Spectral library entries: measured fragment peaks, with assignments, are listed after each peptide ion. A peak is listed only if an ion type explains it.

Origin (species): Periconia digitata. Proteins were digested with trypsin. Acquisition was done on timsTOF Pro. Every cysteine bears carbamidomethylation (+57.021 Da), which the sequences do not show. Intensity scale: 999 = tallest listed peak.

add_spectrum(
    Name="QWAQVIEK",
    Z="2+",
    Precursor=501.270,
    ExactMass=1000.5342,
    mz=np.array([258.14, 276.15, 287.15, 297.13, 298.11, 335.69, 342.20, 368.17, 369.15, 386.18, 389.23, 412.25, 437.24, 485.25, 488.30, 496.23, 497.21, 514.24, 595.29, 599.34, 613.30, 616.36, 670.37, 687.40, 708.37, 837.42, 855.45, 873.48]),
    h=np.array([96, 95, 44, 73, 40, 24, 26, 44, 90, 100, 177, 23, 24, 21, 297, 342, 50, 25, 538, 239, 35, 308, 154, 999, 258, 149, 84, 189]),
    ion=["y2-H2O", "y2", "a2", "b2-H2O", "b2-NH3", "y6-NH3(2+)", "int VIE", "b3-H2O", "b3-NH3", "b3", "y3", "int AQVI", "y7(2+)", "int WAQV", "y4", "b4-H2O", "b4-NH3", "b4", "b5-H2O", "y5-NH3", "b5", "y5", "y6-NH3", "y6", "b6-H2O", "b7-H2O", "b7", "y7"]
)
Estimated confidence: 99%

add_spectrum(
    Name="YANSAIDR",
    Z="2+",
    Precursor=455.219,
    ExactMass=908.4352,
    mz=np.array([207.11, 329.17, 338.17, 349.15, 386.20, 403.23, 436.17, 474.26, 543.28, 544.27, 561.29, 657.33, 658.31, 675.34, 728.37, 729.35, 746.37]),
    h=np.array([14, 11, 12, 16, 14, 56, 19, 104, 11, 30, 348, 24, 122, 999, 28, 138, 611]),
    ion=["a2", "y6-H2O(2+)", "y6(2+)", "b3", "y3-NH3", "y3", "b4", "y4", "y5-H2O", "y5-NH3", "y5", "y6-H2O", "y6-NH3", "y6", "y7-H2O", "y7-NH3", "y7"]
)
Estimated confidence: 99%

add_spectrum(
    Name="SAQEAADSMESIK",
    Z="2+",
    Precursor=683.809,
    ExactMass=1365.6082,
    mz=np.array([388.18, 416.17, 467.22, 469.20, 476.26, 530.25, 531.74, 558.24, 595.77, 640.31, 694.34, 809.37, 880.41, 951.44, 1020.40, 1080.48, 1208.55]),
    h=np.array([37, 54, 48, 175, 38, 46, 56, 59, 225, 38, 221, 634, 778, 999, 53, 828, 350]),
    ion=["a4", "b4", "y9-H2O(2+)", "b5-H2O", "y4", "a6", "y10-H2O(2+)", "b6", "y11-H2O(2+)", "y12(2+)", "y6", "y7", "y8", "y9", "b10", "y10", "y11"]
)
Estimated confidence: 99%

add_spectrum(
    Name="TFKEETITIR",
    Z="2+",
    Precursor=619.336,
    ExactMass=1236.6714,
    mz=np.array([486.77, 506.25, 603.38, 635.30, 732.42, 843.45, 849.42, 861.46, 989.55, 1136.62, 1237.67]),
    h=np.array([20, 19, 32, 11, 131, 16, 20, 244, 312, 46, 999]),
    ion=["y8-NH3(2+)", "b4", "y5", "b5", "y6", "y7-H2O", "b7", "y7", "y8", "y9", "prec"]
)
Estimated confidence: 99%